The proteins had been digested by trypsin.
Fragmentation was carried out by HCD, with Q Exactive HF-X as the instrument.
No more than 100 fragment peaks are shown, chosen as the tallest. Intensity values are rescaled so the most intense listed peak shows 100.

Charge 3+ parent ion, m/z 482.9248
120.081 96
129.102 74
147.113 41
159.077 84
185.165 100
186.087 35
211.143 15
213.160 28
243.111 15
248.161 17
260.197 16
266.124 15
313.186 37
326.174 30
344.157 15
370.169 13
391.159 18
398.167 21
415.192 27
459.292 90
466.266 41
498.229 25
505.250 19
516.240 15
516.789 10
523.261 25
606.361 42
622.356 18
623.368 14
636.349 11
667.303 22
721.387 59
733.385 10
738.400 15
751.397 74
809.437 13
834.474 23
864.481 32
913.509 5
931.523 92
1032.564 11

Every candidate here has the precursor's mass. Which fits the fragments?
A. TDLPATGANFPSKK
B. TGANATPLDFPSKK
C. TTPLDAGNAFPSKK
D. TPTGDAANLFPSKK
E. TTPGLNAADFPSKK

Choose B, TGANATPLDFPSKK.

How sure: almost certain, 99%
Fragment matches: imm. F (120.081), y_1-H2O (129.102), y_1 (147.113), b_2 (159.077), AN internal (186.087), PL internal (211.143), GAN internal (243.111), PSK internal (313.186), b_4 (344.157), b_5-NH3 (398.167), b_5 (415.192), y_4 (459.292), y_8++ (466.266), b_6-H2O (498.229), b_6 (516.240), y_9++ (516.789), y_5 (606.361), y_6 (721.387), y_7 (834.474), y_8-H2O (913.509), y_8 (931.523), y_9 (1032.564)